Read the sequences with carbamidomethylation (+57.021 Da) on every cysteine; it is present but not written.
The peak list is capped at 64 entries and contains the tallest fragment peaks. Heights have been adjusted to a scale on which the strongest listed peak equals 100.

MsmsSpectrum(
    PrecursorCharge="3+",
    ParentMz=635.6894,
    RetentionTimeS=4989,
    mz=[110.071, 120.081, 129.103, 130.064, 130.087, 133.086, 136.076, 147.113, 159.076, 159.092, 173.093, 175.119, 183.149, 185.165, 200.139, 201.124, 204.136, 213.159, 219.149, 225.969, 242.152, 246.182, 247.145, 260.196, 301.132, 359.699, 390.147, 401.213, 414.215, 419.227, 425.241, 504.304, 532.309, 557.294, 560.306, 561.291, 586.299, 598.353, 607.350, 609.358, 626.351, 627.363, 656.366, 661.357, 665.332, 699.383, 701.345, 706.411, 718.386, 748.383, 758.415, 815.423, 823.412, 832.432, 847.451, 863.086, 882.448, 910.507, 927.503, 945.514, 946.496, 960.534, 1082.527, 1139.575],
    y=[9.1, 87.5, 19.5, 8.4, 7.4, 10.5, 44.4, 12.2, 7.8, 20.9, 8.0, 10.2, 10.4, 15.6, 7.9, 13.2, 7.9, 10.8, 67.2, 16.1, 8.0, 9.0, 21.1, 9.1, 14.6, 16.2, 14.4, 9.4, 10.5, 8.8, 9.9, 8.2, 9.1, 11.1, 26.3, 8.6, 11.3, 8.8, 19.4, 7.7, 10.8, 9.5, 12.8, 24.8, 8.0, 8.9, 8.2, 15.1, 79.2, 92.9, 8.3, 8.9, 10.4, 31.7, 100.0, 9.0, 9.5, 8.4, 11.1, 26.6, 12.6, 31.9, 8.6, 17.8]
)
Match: FVTAIWNLLVSTGQEVK [99%]
PTMs: none; Molecular formula: C89H141N21O25; Calculated monoisotopic mass: 1904.0407 Da; Precursor error: +2.9 ppm; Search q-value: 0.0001; Order not shown by the fragments: F1-V2, T3-A4, G13-E15
Fragment assignments: 147.113 y1, 246.182 y2, 560.306 y5, 661.357 y6, 748.383 y7, 847.451 y8, 960.534 y9, 247.145 b2, 419.227 b4, 532.309 b5, 718.386 b6, 832.432 b7, 945.514 b8, 129.103 y1-H2O, 130.087 y1-NH3, 401.213 b4-H2O, 815.423 b7-NH3, 927.503 b8-H2O, 219.149 a2, 159.076 int TG, 173.093 int TA, 185.165 int LV-CO, 213.159 int LV, 301.132 int WN, 414.215 int IWN, 120.081 imm F, 159.092 imm W
Apparently also in the isolation window: LSAGEVVIGDGGFVFALEK (3+), giving 201.124 b2, 557.294 b6, 706.411 y6, 910.507 y8, 1139.575 y11

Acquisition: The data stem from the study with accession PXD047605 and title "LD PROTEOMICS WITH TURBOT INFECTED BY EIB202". This sample is of Scophthalmus maximus origin. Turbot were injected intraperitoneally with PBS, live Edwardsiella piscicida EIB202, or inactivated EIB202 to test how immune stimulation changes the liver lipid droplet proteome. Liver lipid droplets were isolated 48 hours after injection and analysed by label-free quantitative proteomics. Recorded for this sample: material: liver lipid droplets; time: 48 hours post-injection; treatment: PBS injection (control). Enzyme: trypsin. Acquired on Q Exactive HF with HCD.